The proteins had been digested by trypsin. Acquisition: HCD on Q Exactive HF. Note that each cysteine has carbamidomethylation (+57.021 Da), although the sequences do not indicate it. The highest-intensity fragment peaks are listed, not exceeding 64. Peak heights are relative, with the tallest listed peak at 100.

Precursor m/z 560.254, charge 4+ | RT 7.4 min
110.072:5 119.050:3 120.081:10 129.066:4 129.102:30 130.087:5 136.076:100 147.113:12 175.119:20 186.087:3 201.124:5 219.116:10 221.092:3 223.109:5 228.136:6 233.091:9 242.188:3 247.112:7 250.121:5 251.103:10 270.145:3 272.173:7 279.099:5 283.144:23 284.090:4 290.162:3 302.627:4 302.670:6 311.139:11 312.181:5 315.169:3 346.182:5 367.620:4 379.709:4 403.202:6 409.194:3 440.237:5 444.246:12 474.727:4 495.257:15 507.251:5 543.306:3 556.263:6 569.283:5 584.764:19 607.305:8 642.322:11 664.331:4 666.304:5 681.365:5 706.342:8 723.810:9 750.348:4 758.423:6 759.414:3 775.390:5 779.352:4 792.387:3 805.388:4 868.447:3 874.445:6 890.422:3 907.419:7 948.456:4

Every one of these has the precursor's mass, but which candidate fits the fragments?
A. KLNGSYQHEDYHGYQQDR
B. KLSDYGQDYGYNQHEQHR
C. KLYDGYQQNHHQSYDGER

The answer is B. Counting the matched b and y ions gives 2 for A, 17 for B and 2 for C.

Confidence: confident
Fragment annotation: 110.072 (imm. H), 136.076 (imm. Y), 175.119 (y_1), 186.087 (int(GQ)), 201.124 (int(LS)), 221.092 (int(YG)), 242.188 (b_2), 251.103 (int(DY-CO)), 279.099 (int(DY)), 312.181 (y_2), 409.194 (y_6-NH3++), 440.237 (y_3), 444.246 (b_4), 474.727 (y_7++), 556.263 (y_8++), 569.283 (y_4), 584.764 (y_9++), 607.305 (b_5), 664.331 (b_6), 666.304 (y_10++), 706.342 (y_5), 723.810 (y_11++), 792.387 (b_7), 907.419 (b_8), 948.456 (y_7)